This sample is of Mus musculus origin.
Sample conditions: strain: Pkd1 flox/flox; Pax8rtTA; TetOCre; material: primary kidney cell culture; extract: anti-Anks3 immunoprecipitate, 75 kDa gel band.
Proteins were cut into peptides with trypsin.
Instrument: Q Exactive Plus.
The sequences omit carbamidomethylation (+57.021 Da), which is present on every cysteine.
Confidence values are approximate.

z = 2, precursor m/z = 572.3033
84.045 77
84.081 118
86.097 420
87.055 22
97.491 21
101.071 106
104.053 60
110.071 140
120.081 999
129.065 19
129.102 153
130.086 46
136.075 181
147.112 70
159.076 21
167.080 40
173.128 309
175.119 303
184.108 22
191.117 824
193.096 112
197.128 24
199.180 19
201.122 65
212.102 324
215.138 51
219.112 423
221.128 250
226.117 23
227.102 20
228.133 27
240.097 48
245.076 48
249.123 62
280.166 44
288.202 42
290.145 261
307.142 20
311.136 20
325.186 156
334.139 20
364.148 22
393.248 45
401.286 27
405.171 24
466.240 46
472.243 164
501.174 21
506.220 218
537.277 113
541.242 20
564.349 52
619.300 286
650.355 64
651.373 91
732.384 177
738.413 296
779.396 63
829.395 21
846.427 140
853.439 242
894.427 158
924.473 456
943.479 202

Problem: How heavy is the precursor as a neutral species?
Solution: Neutral mass = 2 × (m/z − 1.00728) = 1142.592 Da.

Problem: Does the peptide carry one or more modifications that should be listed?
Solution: None to report.

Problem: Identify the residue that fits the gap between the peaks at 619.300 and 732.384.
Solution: A residue mass of 113.084, that of leucine or isoleucine (L/I), matches the observed gap of 113.084.

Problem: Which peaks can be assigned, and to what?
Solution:
ion	m/z
immonium L/I	86.097
immonium N	87.055
a2	173.128
y1	175.119
b2	201.122
b3-H2O	280.166
y2	290.145
internal LPN	325.186
y3	405.171
y8²⁺	472.243
y4	506.220
y5	619.300
y6	732.384
y7-NH3	829.395
y7	846.427
y8	943.479

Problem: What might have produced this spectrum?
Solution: SLPNILTDDR
Chance of being right: 99%

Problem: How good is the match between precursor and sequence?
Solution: Against the calculated m/z of 572.3039, the error is -1.0 ppm.

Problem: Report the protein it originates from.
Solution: Nucleolar protein 10 (Nol10, Q5RJG1), residues 475 to 484.